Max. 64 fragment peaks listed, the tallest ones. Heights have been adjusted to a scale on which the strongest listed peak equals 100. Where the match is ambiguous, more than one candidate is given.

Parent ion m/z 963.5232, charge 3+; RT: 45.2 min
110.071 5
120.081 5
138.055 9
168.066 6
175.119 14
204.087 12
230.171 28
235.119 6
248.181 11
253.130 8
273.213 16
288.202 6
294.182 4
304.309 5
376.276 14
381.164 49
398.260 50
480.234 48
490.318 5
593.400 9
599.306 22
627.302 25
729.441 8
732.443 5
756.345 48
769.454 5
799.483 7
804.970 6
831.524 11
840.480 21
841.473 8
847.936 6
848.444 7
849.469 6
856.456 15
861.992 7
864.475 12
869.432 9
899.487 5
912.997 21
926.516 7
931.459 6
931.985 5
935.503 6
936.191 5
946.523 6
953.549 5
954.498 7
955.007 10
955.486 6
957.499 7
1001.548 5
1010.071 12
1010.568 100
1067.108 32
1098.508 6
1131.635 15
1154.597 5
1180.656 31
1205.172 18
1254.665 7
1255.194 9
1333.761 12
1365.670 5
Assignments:
376.28 y1 +K(tmt)
490.32 y2 +N
732.44 y4 +EI
831.52 y5 +V
946.52 y6 +D
1180.66 y8 +PH
769.45 y9++ +K(tmt)
804.97 y10++ +A
861.99 y11++ +N
926.52 y12++ +E
1010.57 y14++ +PA
1067.11 y15++ +L
1131.64 y16++ +E
1205.17 y17++ +F
381.16 b1 +(tmt)-C(triox)
480.23 b2 +V
627.30 b3 +F
756.35 b4 +E
869.43 b5 +L
1001.55 y14-H2O++
599.31 a3
957.50 parent-H2O+++
235.12 int PH
840.48 int PAENAK(tmt)
110.07 Imm-H
120.08 Imm-F
230.17 cleaved tag
Candidate peptides:
- (tmt)-C(triox)VFELPAENAK(tmt)PHDVEINK(tmt)	high, 90%
PTMs: a TMT 6/10/11-plex tag on the N-terminus, trioxidation on C1, a TMT 6/10/11-plex tag on K11 and a TMT 6/10/11-plex tag on K19 | Mass error: +4.1 ppm | Matched intensity: 61% | Protein match: Vesicle-associated membrane protein-associated protein B (Vapb, Q9Z269) | Location: 121-139 | Species: Rattus norvegicus | Observed mass: 2887.548 Da

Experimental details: The material is from Rattus norvegicus. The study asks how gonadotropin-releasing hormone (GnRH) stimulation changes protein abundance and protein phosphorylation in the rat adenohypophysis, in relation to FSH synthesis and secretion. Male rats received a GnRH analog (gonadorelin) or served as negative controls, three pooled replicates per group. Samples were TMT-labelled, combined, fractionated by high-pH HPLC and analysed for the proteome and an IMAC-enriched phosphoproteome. Experimental condition: material: adenohypophysis; multiplexed conditions: negative control and GnRH (gonadorelin) treated. Cleaved with trypsin. Fragment spectra were generated by HCD and measured on Q Exactive HF.